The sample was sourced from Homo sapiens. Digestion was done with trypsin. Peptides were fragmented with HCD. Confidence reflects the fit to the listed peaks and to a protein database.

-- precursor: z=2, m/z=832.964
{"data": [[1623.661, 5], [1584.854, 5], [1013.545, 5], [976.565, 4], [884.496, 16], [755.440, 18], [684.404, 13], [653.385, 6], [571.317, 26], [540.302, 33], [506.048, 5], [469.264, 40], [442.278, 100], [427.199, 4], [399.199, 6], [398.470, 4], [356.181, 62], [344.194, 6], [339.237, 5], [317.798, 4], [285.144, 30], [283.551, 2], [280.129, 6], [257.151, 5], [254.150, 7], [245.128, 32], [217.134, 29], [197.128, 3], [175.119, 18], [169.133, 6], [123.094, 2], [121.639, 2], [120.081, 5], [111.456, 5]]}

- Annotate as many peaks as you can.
  175.119  y1
257.151  a2
285.144  b2
356.181  b3
442.278  y4
469.264  b4
540.302  b5
571.317  y5
653.385  b6
684.404  y6
755.440  y7

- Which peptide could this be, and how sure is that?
  (ac)-ELALALQEALEPAVR
Est. probability: 0.99
Competing matches: none